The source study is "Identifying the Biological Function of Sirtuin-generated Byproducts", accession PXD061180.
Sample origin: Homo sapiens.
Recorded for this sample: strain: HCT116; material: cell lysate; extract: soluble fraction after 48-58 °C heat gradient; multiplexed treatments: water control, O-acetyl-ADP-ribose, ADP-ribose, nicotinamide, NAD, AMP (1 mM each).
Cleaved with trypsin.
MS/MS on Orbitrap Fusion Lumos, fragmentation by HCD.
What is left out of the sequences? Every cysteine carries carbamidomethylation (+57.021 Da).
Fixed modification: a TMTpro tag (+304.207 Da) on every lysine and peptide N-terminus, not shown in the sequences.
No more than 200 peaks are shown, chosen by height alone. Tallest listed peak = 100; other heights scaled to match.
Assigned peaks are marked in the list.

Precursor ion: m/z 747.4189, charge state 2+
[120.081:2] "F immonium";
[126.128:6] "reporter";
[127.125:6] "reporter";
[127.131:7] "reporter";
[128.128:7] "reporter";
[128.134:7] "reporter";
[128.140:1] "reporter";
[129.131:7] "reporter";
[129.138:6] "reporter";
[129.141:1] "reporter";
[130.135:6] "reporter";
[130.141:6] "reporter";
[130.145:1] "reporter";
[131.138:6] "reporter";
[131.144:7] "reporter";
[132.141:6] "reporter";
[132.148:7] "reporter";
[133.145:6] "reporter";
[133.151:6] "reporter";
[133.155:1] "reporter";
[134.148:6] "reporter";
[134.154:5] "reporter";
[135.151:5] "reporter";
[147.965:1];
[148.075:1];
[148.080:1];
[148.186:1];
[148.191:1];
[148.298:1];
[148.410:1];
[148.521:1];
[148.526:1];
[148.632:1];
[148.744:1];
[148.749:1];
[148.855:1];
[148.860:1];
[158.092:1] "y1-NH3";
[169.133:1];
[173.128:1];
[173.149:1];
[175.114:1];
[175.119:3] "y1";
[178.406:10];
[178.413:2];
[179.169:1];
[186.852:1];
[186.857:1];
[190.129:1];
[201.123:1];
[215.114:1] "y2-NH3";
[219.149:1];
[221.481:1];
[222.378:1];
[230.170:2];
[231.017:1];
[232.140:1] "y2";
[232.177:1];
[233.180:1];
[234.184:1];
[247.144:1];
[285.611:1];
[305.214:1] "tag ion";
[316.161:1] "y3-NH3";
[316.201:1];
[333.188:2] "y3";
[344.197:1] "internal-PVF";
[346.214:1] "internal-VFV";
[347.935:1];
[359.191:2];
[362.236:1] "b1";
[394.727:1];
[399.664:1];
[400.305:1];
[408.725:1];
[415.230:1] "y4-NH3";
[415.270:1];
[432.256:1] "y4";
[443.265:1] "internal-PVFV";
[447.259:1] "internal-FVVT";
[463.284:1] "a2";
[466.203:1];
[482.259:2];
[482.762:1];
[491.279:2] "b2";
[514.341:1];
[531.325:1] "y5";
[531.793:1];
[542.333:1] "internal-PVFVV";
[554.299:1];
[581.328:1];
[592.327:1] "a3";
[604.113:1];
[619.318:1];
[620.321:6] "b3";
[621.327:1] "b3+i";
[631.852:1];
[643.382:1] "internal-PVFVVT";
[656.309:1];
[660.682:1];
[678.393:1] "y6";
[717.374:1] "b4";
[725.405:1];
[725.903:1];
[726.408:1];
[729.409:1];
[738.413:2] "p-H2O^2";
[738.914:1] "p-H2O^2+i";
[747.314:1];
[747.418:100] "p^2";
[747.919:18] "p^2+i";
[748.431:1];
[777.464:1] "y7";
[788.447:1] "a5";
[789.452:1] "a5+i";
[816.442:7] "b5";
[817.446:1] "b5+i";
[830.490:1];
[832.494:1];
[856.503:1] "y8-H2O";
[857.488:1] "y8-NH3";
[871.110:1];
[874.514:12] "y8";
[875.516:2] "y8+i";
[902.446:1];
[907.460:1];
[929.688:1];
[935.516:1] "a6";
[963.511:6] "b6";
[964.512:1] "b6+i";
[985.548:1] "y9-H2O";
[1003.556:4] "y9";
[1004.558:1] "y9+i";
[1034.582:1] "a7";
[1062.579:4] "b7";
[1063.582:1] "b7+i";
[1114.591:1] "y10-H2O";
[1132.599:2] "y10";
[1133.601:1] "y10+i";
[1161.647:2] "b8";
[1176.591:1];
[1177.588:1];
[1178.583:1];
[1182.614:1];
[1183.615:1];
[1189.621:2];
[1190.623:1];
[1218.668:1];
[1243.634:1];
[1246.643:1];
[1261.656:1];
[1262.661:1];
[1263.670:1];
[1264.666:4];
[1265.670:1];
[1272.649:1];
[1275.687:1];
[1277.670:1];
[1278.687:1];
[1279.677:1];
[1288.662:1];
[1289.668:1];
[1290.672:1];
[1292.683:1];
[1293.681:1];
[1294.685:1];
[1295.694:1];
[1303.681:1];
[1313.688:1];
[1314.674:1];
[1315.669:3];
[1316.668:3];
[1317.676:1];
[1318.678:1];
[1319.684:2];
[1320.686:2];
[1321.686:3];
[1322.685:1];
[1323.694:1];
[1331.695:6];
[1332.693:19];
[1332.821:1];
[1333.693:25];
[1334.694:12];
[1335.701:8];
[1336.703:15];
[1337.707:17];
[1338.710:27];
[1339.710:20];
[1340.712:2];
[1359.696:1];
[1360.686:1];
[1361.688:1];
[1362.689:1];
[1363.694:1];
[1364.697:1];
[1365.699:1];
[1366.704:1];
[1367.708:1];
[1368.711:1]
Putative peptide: GEEPVFVVTGR, probability 0.99
Formula: C61[13C]7H109N15[15N]2O20
Theoretical neutral mass: 1492.8210 Da
From protein: RNA-binding protein MEX3B (MEX3B, Q6ZN04)
Protein positions: 106-116
Taxon: Homo sapiens
Order taken from the database: none